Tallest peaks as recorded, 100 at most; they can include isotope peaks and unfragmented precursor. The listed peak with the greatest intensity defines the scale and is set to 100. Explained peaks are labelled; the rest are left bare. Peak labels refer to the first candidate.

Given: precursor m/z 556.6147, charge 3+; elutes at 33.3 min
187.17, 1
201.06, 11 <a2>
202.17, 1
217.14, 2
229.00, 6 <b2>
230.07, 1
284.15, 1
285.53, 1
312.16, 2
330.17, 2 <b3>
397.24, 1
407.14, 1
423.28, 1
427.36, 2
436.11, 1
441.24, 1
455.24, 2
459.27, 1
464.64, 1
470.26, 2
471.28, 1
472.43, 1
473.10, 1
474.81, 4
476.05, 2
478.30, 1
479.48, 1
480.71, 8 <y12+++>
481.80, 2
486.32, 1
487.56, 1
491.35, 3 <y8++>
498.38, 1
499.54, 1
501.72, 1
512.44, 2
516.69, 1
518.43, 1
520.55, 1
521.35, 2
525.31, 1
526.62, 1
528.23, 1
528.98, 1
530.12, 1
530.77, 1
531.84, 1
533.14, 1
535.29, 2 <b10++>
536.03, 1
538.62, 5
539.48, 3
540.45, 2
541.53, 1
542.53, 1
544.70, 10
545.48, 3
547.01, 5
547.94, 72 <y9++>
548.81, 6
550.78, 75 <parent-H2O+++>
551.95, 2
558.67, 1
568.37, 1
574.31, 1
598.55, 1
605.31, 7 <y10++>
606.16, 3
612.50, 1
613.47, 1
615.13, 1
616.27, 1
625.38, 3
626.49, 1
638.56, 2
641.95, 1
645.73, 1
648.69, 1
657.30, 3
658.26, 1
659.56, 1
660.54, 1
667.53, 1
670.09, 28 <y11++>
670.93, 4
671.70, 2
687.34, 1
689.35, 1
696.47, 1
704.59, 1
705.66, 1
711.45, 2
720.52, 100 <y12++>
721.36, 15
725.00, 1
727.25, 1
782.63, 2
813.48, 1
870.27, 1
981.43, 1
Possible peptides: {"DLTEDLPAITEHWK": "90%"}
Modified residues: none
Elemental formula: C75H114N18O25
Theoretical neutral mass: 1666.8203 Da
Matched intensity: 69%
Cleavages seen: 6 of 13
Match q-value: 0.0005
Measured neutral mass: 1666.822 Da
Order not fixed by the main ion series: D1-L2, P7-T10, E11-K14

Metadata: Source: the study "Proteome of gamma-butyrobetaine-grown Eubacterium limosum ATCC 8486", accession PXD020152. Sampled organism(s): Eubacterium limosum. The sample: strain: ATCC 8486; genome: CP019962.1; material: cells; treatment: gamma-butyrobetaine as growth substrate; dose: 50 mM; medium: defined anaerobic low salt medium. Protein digestion was performed with trypsin. The instrument in this experiment was Orbitrap Fusion. Low-resolution MS/MS; allow 0.5 m/z on fragment masses.